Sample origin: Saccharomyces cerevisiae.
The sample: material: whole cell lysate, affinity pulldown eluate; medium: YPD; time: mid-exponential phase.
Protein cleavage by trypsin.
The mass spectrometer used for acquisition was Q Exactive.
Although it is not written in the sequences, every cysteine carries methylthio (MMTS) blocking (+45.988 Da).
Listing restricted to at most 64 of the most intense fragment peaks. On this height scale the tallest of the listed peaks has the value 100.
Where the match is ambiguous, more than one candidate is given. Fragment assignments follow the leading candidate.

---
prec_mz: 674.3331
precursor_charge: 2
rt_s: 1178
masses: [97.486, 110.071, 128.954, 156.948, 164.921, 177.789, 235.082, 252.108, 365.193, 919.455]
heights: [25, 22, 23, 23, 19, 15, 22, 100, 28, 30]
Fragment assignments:
m/z 110.071: Imm-H
m/z 235.082: b2-NH3+
m/z 252.108: b2+
m/z 365.193: b3+
Interpretation: NHLHM(+15.99)SSHQLK
Probability: 60%
Also possible: n/a